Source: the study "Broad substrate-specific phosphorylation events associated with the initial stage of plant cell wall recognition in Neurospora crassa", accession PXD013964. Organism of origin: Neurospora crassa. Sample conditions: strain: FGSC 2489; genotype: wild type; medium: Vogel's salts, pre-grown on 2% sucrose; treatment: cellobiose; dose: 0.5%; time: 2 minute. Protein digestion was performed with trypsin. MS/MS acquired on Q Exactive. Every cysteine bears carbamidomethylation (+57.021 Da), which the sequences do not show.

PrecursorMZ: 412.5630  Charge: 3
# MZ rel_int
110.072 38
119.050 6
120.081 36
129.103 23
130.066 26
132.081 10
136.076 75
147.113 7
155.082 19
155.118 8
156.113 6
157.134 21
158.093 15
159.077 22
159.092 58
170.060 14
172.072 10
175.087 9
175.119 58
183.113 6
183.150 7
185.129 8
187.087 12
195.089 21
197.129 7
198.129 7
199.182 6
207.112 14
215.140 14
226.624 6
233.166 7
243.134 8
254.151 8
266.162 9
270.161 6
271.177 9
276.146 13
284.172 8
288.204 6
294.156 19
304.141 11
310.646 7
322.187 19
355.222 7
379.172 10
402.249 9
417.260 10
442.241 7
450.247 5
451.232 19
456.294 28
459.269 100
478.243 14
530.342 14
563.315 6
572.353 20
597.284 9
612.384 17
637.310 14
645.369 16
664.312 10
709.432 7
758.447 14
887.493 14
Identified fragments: 175.119 (y_1 +R), 288.204 (y_2 +L), 402.249 (y_3 +N), 459.269 (y_4 +G), 572.353 (y_5 +I), 379.172 (b_4), 478.243 (b_5 +V), 158.093 (y_1-NH3), 271.177 (y_2-NH3), 442.241 (y_4-NH3), 304.141 (b_3-H2O), 294.156 (a_3), 450.247 (a_5), 110.072 (imm. H), 159.092 (imm. W)
Candidate: SPHGVWIGNLR [0.90]
Modified residues: none
Molecular formula: C56H86N18O14
Theoretical neutral mass: 1234.6571 Da
Mass error: +8.1 ppm
Intensity explained: 36%
Bonds covered: 7 of 10
Source protein: RNA-binding protein (NCU04273, Q1K795)
Organism: Neurospora crassa
Observed mass: 1234.667 Da
Order not fixed by the main ion series: S1-G4